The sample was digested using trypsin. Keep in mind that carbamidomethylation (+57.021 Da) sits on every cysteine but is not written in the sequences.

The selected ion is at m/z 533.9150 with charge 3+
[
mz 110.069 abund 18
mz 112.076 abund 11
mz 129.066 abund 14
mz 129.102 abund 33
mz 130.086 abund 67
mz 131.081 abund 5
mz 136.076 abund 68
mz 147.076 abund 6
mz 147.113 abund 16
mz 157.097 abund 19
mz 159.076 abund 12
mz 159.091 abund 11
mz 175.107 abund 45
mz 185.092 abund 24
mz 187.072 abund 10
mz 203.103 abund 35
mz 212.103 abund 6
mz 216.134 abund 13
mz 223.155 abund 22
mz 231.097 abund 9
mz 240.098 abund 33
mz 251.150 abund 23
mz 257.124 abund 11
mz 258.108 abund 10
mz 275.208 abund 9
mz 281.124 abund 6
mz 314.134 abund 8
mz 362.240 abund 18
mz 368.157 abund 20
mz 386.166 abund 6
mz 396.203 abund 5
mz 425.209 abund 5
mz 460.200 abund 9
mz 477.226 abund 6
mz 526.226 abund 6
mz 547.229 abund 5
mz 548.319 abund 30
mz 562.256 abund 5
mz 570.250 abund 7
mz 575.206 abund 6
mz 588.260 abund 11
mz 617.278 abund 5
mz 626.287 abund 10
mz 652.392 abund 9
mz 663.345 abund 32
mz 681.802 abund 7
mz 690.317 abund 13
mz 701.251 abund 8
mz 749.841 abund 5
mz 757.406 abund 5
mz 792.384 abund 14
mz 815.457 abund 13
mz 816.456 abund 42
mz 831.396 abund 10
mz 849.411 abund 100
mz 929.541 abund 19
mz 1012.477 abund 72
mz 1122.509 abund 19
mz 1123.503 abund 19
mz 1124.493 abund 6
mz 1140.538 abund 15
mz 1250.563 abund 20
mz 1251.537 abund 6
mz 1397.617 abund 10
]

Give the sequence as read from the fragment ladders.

With m/z 533.9150 and charge 3+, the precursor has a neutral mass of 1598.723 Da.

From a start of water plus a proton (19.018), the y ions read from the C-terminal end:
y1 147.113: +128.095 = K
y2 275.208: +128.095 = K
y3 362.240: +87.032 = S
y4 548.319: +186.079 = W
y5 663.345: +115.026 = D
y6 792.384: +129.039 = E
y7 849.411: +57.027 = G
y8 1012.477: +163.066 = Y
y9 1140.538: +128.061 = Q
How far from the last y ion to MH+? 459.19 = unidentified residues

Reading from the N-terminal end, the b series starts at a proton (1.007):
b2 203.103: +202.096 = a gap that fits A + M, or T + T (order open)
b4 460.200: +257.097 = a gap that fits A + W, or C(+57.02) + P, or E + Q (order open)
b5 588.260: +128.060 = Q

Partial sequence: {202.096}{257.097}QYGEDWSKK.

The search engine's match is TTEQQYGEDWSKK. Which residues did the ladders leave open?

The gap of 202.096 is TT, calculated 202.095.
The gap of 257.097 is EQ, calculated 257.101.
The whole peptide comes to 1598.721 Da, against 1598.723 measured.

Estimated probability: 99%
Fragment ions: y_1 at 147.113, y_2 at 275.208, y_3 at 362.240, y_4 at 548.319, y_5 at 663.345, y_6 at 792.384, y_7 at 849.411, y_7 2+ at 425.209, y_8 at 1012.477, y_9 at 1140.538, y_12 2+ at 749.841, b_2 at 203.103, b_4 at 460.200, b_5 at 588.260, y_1-H2O at 129.102, y_1-NH3 at 130.086, y_7-H2O at 831.396, y_9-NH3 at 1123.503, y_9-NH3 2+ at 562.256, y_10-NH3 2+ at 626.287, y_11-H2O 2+ at 690.317, b_2-H2O at 185.092, b_3-H2O at 314.134, b_5-H2O at 570.250, a_2 at 175.107, int(GE-CO) at 159.076, int(GE) at 187.072, int(SK) at 216.134, int(TE) at 231.097, int(EQ-H2O) at 240.098, int(QQ) at 257.124, int(EQ) at 258.108, int(EQQ-H2O) at 368.157, int(EQQ) at 386.166, Imm-Y at 136.076, Imm-W at 159.091